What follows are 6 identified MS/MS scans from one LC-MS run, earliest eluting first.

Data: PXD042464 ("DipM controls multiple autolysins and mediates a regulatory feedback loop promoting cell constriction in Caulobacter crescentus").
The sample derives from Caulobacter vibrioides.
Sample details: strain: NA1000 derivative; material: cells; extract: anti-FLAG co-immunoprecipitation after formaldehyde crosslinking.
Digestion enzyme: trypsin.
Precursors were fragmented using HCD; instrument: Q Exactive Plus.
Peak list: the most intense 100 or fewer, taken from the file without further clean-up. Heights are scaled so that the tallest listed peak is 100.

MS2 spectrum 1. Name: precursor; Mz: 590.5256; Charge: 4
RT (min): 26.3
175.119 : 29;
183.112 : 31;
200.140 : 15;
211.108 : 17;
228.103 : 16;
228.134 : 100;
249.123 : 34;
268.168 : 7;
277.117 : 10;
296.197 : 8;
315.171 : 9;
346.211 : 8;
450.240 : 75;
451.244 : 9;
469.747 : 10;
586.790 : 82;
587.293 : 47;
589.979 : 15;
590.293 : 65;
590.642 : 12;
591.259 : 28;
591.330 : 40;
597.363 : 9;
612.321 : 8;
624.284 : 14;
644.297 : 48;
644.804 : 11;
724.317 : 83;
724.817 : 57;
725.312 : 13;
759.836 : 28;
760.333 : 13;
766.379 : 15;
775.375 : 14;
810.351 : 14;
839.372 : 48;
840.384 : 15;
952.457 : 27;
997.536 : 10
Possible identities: {"LM(ox)HTLQTAC(cam)DTGDYELYRR": "strong"}
Precursor error: +0.0 ppm | Bond coverage: 8 of 18 | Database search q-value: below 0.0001 | Protein match: Glutamate synthase [NADPH] large chain (gltB, A0A0H3CDU5)
Peak labels: 175.12: y1, 450.24: y6++, 586.79: y9++, 644.30: y10++, 724.32: y11++, 759.84: y12++, 810.35: y13++, 612.32: b5, 587.29: y9++ M+1, 644.80: y10++ M+1, 724.82: y11++ M+1, 725.31: y11++ M+2, 760.33: y12++ M+1

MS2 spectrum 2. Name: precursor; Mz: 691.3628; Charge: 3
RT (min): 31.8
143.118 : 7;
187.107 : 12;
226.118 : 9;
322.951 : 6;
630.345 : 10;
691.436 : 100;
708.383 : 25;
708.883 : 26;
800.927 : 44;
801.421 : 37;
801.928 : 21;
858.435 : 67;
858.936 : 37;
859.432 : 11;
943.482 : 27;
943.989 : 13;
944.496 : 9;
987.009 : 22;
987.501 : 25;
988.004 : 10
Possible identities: {"VSGLDGQGVLSQEQIETRR": "strong"}
Precursor error: +0.4 ppm | Bond coverage: 6 of 18 | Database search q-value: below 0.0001 | Protein match: RND family efflux transporter, MFP subunit (CCNA_03300, A0A0H3CC02)
Peak labels: 630.35: y10++, 708.38: y12++, 800.93: y14++, 858.44: y15++, 943.48: y17++, 987.01: y18++, 187.11: b2, 226.12: b3-H2O, 708.88: y12++ M+1, 858.94: y15++ M+1, 859.43: y15++ M+2, 943.99: y17++ M+1, 944.50: y17++ M+2

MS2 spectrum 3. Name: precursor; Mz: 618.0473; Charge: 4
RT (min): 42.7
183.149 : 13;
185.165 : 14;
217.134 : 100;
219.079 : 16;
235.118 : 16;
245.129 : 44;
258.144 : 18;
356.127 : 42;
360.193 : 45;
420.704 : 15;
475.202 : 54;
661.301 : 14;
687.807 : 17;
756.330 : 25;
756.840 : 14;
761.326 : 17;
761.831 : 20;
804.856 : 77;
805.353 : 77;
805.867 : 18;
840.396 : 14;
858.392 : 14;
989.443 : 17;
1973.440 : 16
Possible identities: {"MSGLVM(ox)LLPHGYEGQGPEHSSAR": "strong"}
Precursor error: +1.0 ppm | Bond coverage: 6 of 22 | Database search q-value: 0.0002 | Protein match: 2-oxoglutarate dehydrogenase E1 component (sucA, A0A0H3C4B5)
Peak labels: 840.40: y8, 420.70: y8++, 687.81: y13++, 756.33: y14++, 804.86: y15++, 661.30: y18+++, 219.08: b2, 258.14: internal SGL, 360.19: internal LVM(ox), 805.35: y15++ M+1

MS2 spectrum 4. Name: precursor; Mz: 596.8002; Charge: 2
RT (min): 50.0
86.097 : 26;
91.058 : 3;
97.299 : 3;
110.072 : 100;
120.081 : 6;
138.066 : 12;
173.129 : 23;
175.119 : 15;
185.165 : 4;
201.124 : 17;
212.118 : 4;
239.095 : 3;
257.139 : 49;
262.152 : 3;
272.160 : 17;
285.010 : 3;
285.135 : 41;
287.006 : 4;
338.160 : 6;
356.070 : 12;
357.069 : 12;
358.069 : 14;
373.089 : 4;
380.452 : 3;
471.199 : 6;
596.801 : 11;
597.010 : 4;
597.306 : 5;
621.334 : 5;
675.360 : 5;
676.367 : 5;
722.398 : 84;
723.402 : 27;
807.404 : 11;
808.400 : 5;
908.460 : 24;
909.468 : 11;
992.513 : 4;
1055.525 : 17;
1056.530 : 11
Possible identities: {"HFADPFGVFR": "strong"}
Precursor error: +2.8 ppm | Bond coverage: 4 of 9 | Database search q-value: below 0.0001 | Protein match: DnaJ domain protein (CCNA_03105, A0A0H3CDY5)
Peak labels: 175.12: y1, 722.40: y6, 908.46: y8, 1055.53: y9, 285.14: b2, 471.20: b4, 338.16: b3-H2O, 257.14: a2, 596.80: p++, 110.07: immonium H, 120.08: immonium F, 597.31: p++ M+1, 723.40: y6 M+1, 909.47: y8 M+1, 1056.53: y9 M+1

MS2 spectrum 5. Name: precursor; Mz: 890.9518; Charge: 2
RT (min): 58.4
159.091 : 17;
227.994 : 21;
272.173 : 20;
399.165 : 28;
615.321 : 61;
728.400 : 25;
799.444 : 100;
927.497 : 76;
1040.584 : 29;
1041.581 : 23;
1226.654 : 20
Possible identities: {"IGGDPDWLQAISQGAPR": "strong"}
Precursor error: -0.8 ppm | Bond coverage: 7 of 16 | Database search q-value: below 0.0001 | Protein match: DUF2059 domain-containing protein (CCNA_02944, A0A0H3CB21)
Peak labels: 272.17: y2, 615.32: y6, 728.40: y7, 799.44: y8, 927.50: y9, 1040.58: y10, 1226.65: y11, 399.17: internal PDW, 159.09: immonium W, 1041.58: y10 M+1

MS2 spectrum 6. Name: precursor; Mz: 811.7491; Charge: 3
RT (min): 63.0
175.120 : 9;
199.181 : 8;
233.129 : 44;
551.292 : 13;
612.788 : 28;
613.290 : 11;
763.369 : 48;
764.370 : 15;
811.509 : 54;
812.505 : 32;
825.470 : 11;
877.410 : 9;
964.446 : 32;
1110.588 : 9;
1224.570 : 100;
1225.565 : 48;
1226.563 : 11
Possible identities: {"LLGAELVEVDAVPYSNPDNYVR": "strong"}
Precursor error: +1.3 ppm | Bond coverage: 8 of 21 | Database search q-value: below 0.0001 | Protein match: Cysteine synthase (CCNA_01493, A0A0H3C9I7)
Peak labels: 175.12: y1, 551.29: y4, 763.37: y6, 877.41: y7, 964.45: y8, 1224.57: y10, 612.79: y10++, 825.47: b8, 1110.59: b11, 199.18: a2, 613.29: y10++ M+1, 764.37: y6 M+1, 1225.57: y10 M+1, 1226.56: y10 M+2